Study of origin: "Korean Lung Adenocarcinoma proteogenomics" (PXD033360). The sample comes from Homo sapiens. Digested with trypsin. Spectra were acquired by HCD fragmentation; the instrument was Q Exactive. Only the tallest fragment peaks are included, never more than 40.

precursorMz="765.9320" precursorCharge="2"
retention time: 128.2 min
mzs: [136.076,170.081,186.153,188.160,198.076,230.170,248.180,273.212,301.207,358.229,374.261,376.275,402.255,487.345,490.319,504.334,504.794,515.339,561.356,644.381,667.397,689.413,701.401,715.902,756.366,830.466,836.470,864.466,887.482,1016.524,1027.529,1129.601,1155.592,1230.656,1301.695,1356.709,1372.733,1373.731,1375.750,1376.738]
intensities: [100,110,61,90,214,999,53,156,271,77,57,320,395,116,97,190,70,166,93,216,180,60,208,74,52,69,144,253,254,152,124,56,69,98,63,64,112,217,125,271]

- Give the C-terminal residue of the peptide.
  Lysine [K].

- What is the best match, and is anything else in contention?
  [TMT6plex]-ATIEGYYQK[TMT6plex] 0.99

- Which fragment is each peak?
  y1 376.275 | y2 504.334 | y3 667.397 | y4 830.466 | y5 887.482 | y6 1016.524 | y7 1129.601 | y8 1230.656 | b1 301.207 | b2 402.255 | b3 515.339 | b4 644.381 | b5 701.401 | b6 864.466 | b7 1027.529 | b8 1155.592 | a1 273.212 | a2 374.261 | a3 487.345 | a6 836.470 | imm Y 136.076 | whole tag 230.170

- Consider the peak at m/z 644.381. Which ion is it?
  The m/z 644.381 peak is b4, meaning the first 4 residues (ATIE), charge 1+.

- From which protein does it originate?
  Phosphoacetylglucosamine mutase (PGM3, O95394), residues 178 to 186.

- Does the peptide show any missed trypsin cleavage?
  None were missed.

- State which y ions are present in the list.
  y1, y2, y3, y4, y5, y6, y7 and y8.